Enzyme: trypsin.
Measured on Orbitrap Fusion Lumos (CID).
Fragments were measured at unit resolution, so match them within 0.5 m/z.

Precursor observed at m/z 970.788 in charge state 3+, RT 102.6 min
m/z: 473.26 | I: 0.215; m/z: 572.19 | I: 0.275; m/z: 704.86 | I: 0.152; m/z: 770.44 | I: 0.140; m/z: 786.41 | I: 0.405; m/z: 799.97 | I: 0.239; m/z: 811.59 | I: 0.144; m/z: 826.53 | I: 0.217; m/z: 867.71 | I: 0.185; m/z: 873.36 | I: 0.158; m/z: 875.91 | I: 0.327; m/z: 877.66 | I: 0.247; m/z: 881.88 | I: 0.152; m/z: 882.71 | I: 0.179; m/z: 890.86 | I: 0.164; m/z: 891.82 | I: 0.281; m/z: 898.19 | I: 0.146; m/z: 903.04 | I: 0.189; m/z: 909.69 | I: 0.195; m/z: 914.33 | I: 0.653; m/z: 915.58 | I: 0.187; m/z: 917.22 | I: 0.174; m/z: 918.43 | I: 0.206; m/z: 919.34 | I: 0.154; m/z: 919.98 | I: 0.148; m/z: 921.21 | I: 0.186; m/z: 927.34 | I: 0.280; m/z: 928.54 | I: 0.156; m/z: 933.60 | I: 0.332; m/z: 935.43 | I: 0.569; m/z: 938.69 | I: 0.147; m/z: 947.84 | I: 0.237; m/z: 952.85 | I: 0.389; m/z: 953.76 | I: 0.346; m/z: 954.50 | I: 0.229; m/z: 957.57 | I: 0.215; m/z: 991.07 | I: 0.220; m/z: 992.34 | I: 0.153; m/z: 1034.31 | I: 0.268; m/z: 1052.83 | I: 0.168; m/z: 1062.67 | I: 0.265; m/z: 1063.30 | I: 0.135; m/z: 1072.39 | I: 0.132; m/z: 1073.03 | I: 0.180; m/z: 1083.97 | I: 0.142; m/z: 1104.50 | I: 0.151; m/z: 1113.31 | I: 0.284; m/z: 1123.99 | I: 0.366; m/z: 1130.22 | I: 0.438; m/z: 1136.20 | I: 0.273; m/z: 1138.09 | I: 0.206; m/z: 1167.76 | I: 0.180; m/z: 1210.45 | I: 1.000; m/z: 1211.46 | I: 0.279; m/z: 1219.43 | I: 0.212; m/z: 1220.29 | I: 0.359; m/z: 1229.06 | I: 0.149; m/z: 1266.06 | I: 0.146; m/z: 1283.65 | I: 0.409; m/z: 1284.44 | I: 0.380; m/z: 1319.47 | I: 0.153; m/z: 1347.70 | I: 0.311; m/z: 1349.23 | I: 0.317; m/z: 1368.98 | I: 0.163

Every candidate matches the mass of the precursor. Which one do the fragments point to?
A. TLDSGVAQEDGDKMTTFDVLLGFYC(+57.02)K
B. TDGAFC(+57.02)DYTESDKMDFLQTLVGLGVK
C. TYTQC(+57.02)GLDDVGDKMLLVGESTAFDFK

B: TDGAFC(+57.02)DYTESDKMDFLQTLVGLGVK.

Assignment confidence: confident, 99%
Peak assignments:
mz,ion
473.26,y5
572.19,y6
786.41,y8
811.59,b14++
875.91,y16++
914.33,y9
991.07,y18++
1062.67,b18++
1072.39,y19++
1104.50,b19-H2O++
1113.31,b19++
1130.22,y20++
1210.45,y21++ or b21-H2O++
1219.43,b21++
1283.65,y22++
1319.47,y23++
1347.70,y24++